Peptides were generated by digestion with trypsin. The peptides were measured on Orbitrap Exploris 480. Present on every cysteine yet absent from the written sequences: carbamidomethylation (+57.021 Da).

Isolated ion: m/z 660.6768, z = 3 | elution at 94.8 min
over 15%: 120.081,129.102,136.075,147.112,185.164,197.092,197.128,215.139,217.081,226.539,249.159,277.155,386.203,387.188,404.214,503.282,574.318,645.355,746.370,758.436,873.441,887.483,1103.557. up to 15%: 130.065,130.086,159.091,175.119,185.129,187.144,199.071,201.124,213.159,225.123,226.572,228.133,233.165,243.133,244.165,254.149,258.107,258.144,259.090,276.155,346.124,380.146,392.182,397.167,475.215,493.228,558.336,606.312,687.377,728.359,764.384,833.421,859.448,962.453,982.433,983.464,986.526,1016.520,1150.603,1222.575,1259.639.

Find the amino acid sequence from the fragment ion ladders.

With m/z 660.6768 and charge 3+, the precursor has a neutral mass of 1979.009 Da.

y series, C-terminal residue first, counted from water plus a proton (19.018):
y1 147.112: +128.094 = K
y2 276.155: +129.043 = E
y3 404.214: +128.059 = Q
y4 503.282: +99.068 = V
y5 574.318: +71.036 = A
y6 645.355: +71.037 = A
y7 758.436: +113.081 = L/I
y8 887.483: +129.047 = tentatively E
y9 1016.520: +129.037 = E
y10 1103.557: +87.037 = S
The whole peptide (MH+) lies 876.46 above the last y ion, matching a gap, not read here

The b series is read from the N-terminus and starts from a proton (1.007):
b2 277.155: +276.148 = a gap (could be L/I + Y, in either order)
b3 392.182: +115.027 = D
b4 493.228: +101.046 = T
b5 606.312: +113.084 = L/I
b7 764.384: +158.072 = a gap (could be A + S, or G + T, in either order)
b(n) 1222.575: +458.191 = a gap, not read here

Across the two ladders, b 764.384 to the complement of y 1103.557: 113.08 = L/I

Sequence with mass gaps: [gap 276.148]DTL[gap 158.072]LSE[gap 129.047]LAAVQEK. L is written for L/I.

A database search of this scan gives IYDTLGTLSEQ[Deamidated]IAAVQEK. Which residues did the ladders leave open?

IY weighs 276.147, for the gap of 276.148.
GT weighs 158.069, for the gap of 158.072.
Q[Deamidated] weighs 129.043, for the gap of 129.047.
Total: 1979.010 Da calculated, 1979.009 Da from the precursor.

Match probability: 99%
Marked peaks: 147.11 y1; 276.16 y2; 404.21 y3; 503.28 y4; 574.32 y5; 645.36 y6; 758.44 y7; 887.48 y8; 1016.52 y9; 1103.56 y10; 277.16 b2; 392.18 b3; 493.23 b4; 606.31 b5; 764.38 b7; 1222.58 b11; 129.10 y1-H2O; 130.09 y1-NH3; 258.14 y2-H2O; 386.20 y3-H2O; 387.19 y3-NH3; 475.22 b4-H2O; 746.37 b7-H2O; 859.45 b8-H2O; 249.16 a2; 185.13 internal-IA; 187.14 internal-TL-CO; 197.13 internal-TL-H2O; 199.07 internal-DT-H2O; 201.12 internal-LS; 215.14 internal-TL; 217.08 internal-DT; 228.13 internal-VQ; 243.13 internal-Q[Deamidated]I; 258.11 internal-QE; 259.09 internal-EQ[Deamidated]; 346.12 internal-SEQ[Deamidated]; 380.15 internal-YDT; 136.08 imm. Y